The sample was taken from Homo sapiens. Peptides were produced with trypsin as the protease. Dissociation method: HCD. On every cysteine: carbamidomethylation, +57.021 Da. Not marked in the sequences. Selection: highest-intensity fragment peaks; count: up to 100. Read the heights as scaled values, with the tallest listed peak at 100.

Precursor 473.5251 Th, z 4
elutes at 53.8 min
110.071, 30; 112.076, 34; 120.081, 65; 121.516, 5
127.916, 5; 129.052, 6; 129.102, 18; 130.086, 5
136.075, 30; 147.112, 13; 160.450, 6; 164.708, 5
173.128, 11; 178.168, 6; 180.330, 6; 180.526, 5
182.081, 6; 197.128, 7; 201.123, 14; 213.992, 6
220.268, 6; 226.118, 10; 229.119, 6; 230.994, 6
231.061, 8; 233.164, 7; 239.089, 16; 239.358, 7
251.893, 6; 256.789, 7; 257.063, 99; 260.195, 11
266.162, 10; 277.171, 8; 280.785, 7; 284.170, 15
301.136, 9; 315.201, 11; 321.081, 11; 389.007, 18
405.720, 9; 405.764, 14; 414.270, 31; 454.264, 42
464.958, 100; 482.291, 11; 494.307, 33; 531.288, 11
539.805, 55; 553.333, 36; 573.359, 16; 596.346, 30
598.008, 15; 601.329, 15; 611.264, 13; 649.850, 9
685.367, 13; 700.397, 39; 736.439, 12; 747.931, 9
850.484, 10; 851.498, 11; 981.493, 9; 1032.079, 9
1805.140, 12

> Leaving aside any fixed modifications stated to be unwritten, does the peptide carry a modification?
Yes, it bears deamidation on N3.

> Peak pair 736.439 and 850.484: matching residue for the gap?
gap=114.045; residue=asparagine (N); residue mass=114.043

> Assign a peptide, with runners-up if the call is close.
VPN(+0.98)LKFLDLNKNPIHK (confidence 0.98)

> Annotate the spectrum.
{"imm. H": 110.07, "imm. F": 120.08, "y(1)-H2O": 129.10, "y(1)-NH3": 130.09, "y(1)": 147.11, "b(2)": 197.13, "y(2)-H2O": 266.16, "b(5)^2+": 277.17, "y(2)": 284.17, "int. PN(+0.98)LK": 454.26, "y(8)^2+": 482.29, "y(4)": 494.31, "y(9)-NH3^2+": 531.29, "y(9)^2+": 539.81, "b(5)": 553.33, "y(10)^2+": 596.35, "y(15)^3+": 598.01, "int. PN(+0.98)LKF": 601.33, "b(6)": 700.40, "y(6)": 736.44, "y(7)": 850.48}

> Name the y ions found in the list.
y1, y2, y4, y6, y7, y8, y9, y10 and y15.

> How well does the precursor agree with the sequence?
Error in ppm: -0.8 (calculated m/z 473.5255).

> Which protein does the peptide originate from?
Leucine-rich repeat neuronal protein 1 (LRRN1, Q6UXK5), residues 262 to 277.

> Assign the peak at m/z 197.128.
m/z 197.128 corresponds to b(2), i.e. the first 2 residues (VP), charge 1+.